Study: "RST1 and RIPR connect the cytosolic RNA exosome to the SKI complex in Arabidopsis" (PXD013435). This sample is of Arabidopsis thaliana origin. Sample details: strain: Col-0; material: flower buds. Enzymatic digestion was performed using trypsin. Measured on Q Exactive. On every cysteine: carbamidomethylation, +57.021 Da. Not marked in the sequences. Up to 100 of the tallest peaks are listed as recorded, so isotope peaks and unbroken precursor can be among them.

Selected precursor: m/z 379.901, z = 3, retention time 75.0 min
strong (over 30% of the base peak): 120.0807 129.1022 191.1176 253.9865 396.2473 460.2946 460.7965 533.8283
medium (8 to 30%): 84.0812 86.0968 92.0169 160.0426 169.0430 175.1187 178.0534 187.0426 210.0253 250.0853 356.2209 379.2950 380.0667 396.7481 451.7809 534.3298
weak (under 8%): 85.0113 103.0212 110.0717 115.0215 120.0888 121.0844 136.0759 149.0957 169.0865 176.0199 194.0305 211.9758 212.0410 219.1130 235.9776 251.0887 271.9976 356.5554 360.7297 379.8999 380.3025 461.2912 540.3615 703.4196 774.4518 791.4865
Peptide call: AFKAYLIRR (confidence 0.99)
Mods: none | Elemental formula: C54H88N16O11 | Calculated monoisotopic mass: 1136.6818 Da | Share of listed intensity explained: 64% | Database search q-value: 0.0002 | Observed mass: 1136.681 Da | Order not shown by the fragments: Y5-R8
Assignments: 84.08 is imm K-NH3; 86.10 is imm L/I; 120.08 is imm F; 121.08 is imm F iso1; 136.08 is imm Y; 175.12 is y(1); 191.12 is a(2); 219.11 is b(2); 356.22 is y(8)+++; 356.56 is y(8)+++ iso1; 360.73 is y(5)++; 379.90 is precursor+++; 396.25 is y(6)++; 396.75 is y(6)++ iso1; 451.78 is y(7)-NH3++; 460.29 is y(7)++; 460.80 is y(7)++ iso1; 533.83 is y(8)++; 534.33 is y(8)++ iso1; 540.36 is y(4)-NH3; 703.42 is y(5)-NH3; 791.49 is y(6)